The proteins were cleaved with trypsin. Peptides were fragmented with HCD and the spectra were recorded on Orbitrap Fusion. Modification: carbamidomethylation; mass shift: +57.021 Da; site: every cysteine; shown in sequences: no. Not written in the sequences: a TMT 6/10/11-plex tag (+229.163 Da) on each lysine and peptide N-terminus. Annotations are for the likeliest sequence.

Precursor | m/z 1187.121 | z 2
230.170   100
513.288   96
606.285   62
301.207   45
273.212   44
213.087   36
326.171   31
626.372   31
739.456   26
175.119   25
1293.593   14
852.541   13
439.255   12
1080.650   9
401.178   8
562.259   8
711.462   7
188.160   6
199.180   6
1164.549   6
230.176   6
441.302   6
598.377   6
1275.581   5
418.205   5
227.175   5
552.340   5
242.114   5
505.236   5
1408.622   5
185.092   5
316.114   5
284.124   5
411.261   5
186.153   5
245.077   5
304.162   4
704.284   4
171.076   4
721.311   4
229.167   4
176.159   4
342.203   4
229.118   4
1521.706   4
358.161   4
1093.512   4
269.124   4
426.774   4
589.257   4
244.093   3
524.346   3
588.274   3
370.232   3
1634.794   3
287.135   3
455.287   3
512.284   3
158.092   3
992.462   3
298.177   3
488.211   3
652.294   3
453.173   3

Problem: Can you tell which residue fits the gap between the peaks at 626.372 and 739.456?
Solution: Gap: 113.084 | Match: leucine or isoleucine (L/I) | Residue mass: 113.084

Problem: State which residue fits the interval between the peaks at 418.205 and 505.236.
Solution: Delta = 87.031; match: serine (S) (residue mass 87.032).

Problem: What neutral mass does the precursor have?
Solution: Multiplying (m/z − 1.00728) by 2 gives a neutral mass of 2372.227 Da.

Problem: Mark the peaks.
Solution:
175.119  y1 +R
304.162  y2 +E
418.205  y3 +N
505.236  y4 +S
606.285  y5 +T
721.311  y6 +D
992.462  y9 +SAL
1093.512  y10 +T
1164.549  y11 +A
1293.593  y12 +E
1408.622  y13 +D
1521.706  y14 +L
1634.794  y15 +L
301.207  b1 +A
513.288  b3 +PD
626.372  b4 +I
739.456  b5 +I
852.541  b6 +L
1080.650  b8 +LD
158.092  y1-NH3
287.135  y2-NH3
401.178  y3-NH3
488.211  y4-NH3
588.274  y5-H2O
589.257  y5-NH3
704.284  y6-NH3
1275.581  y12-H2O
273.212  a1
598.377  a4
711.462  a5
185.092  int. PD-CO
199.180  int. II-CO
213.087  int. PD
227.175  int. II
229.118  int. DI
244.093  int. NE
245.077  int. DE
316.114  int. DEA
326.171  int. PDI
342.203  int. DII
358.161  int. LDE
439.255  int. PDII
455.287  int. DIIL
552.340  int. PDIIL
230.170  whole tag

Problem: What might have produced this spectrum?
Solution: APDIILLDEATSALDTSNER
Confidence in the match: 0.99
Alternative assignments: none

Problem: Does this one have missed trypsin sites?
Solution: No missed cleavages.

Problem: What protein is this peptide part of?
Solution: ATP-binding cassette sub-family B member 6 (Abcb6, O70595), residues 744 to 763.

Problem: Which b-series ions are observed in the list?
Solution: b1, b3, b4, b5, b6 and b8.